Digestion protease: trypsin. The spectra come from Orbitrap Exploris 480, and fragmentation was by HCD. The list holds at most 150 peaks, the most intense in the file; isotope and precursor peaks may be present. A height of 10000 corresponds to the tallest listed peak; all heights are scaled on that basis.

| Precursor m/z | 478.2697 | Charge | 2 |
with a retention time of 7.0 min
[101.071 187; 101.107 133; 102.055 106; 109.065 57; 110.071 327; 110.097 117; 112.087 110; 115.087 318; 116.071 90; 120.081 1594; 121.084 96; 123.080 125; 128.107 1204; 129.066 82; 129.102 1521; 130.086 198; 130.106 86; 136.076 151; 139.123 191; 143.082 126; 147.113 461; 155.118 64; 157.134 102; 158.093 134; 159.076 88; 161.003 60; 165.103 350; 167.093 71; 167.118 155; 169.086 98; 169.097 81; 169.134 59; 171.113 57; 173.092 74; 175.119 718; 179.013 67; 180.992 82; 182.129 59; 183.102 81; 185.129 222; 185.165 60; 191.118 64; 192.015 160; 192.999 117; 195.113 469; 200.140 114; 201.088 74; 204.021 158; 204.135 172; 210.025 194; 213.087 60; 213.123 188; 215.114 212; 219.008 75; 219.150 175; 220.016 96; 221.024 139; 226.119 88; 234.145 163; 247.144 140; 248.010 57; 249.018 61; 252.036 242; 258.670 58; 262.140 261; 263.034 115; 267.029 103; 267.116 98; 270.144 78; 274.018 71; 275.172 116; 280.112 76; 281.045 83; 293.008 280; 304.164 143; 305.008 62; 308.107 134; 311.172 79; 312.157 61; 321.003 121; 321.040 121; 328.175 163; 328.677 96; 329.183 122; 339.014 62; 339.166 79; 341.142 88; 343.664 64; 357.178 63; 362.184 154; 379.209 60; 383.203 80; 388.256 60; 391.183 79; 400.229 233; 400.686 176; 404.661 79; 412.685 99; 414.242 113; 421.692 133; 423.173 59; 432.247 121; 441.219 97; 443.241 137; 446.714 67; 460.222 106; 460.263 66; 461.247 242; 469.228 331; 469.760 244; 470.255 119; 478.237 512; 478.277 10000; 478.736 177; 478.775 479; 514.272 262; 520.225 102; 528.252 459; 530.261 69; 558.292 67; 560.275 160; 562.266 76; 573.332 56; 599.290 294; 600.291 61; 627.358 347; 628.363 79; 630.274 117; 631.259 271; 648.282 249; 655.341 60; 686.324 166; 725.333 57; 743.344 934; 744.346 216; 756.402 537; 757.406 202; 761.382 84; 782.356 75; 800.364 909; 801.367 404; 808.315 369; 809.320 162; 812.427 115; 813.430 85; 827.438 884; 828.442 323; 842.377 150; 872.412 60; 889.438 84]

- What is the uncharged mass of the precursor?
  Neutral mass: 954.525 Da; formula: (m/z − 1.00728) × 2.

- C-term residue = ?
  Residue: arginine (R).

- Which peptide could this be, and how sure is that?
  KAELNPQR
Assignment confidence: 99%
Other candidates: none in contention

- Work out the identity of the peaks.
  [(101.071, "Q immonium"), (101.107, "a1"), (102.055, "E immonium"), (112.087, "R-NH3 immonium"), (158.093, "y1-NH3"), (175.119, "y1"), (182.129, "b2-H2O"), (200.140, "b2"), (213.123, "b4-NH3++"), (270.144, "b5-NH3++"), (311.172, "b3-H2O"), (312.157, "b3-NH3"), (329.183, "b3"), (383.203, "y3-NH3"), (400.229, "y3"), (469.760, "precursor-NH3++"), (514.272, "y4"), (627.358, "y5"), (628.363, "y5 13C"), (756.402, "y6"), (757.406, "y6 13C"), (827.438, "y7"), (828.442, "y7 13C")]
Probable second peptide in the scan: FC(+57.02)QEEDK (2+), giving y1 147.113, y2 262.140, b2 308.107, y3 391.183, y4 520.225, y5 648.282, y6 808.315